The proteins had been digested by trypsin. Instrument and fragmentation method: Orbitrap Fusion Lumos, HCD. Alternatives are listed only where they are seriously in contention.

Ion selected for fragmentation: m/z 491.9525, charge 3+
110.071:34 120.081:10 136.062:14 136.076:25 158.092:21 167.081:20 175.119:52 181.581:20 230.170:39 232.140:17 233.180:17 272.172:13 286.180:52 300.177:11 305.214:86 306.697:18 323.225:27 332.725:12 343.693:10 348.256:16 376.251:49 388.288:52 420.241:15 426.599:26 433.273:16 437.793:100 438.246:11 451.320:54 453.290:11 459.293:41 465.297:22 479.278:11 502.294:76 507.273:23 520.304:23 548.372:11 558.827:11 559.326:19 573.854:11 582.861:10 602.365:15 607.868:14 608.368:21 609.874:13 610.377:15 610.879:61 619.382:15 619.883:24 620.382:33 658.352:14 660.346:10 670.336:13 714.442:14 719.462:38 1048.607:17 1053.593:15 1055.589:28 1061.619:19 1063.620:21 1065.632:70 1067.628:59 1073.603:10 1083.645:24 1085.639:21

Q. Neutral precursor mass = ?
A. It is 1472.836 Da, since (m/z − 1.00728) × 3 gives that value.

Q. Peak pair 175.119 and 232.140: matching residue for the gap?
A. Observed 57.021, residue mass 57.021, matched to glycine (G).

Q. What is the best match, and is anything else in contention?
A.
1. [TMTpro]-AGS[Phospho]PLK[TMTpro]GR (0.99)

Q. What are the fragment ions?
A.
- y1-NH3, 158.092
- y1, 175.119
- y2, 232.140
- tag ion, 305.214
- y3^2+, 332.725
- a1, 348.256
- b1, 376.251
- b2, 433.273
- y5^2+, 437.793
- prec-H3PO4^3+, 459.293
- b3-H3PO4, 502.294